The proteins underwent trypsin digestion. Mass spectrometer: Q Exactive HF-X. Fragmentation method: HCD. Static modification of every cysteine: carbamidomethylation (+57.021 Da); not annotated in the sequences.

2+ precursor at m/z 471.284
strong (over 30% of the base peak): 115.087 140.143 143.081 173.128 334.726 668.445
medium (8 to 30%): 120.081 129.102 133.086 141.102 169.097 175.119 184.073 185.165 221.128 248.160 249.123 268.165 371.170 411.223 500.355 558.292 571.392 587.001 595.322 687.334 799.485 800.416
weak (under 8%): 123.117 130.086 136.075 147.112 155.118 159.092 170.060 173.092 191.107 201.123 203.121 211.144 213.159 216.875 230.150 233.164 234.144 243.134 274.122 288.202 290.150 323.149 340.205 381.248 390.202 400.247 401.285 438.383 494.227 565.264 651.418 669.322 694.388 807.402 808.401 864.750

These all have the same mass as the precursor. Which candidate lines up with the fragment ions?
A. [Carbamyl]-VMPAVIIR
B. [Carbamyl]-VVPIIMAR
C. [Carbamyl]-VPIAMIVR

Pick A, [Carbamyl]-VMPAVIIR. Per candidate, the matched b and y ions number 12 for A, 4 for B and 4 for C.

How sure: very likely, 85%
Identified fragments:
| m/z | ion |
|---|---|
| 668.445 | y6 |
| 334.726 | y6++ |
| 143.081 | b1 |
| 115.087 | a1 |
| 571.392 | y5 |
| 500.355 | y4 |
| 169.097 | int(PA) |
| 799.485 | y7 |
| 175.119 | y1 |
| 141.102 | int(PA-CO) |
| 371.170 | b3 |
| 185.165 | int(VI-CO) |
| 268.165 | int(PAV) |
| 401.285 | y3 |
| 381.248 | int(PAVI) |
| 288.202 | y2 |
| 213.159 | int(VI) |
| 651.418 | y6-NH3 |
| 274.122 | b2 |
| 400.247 | y7++ |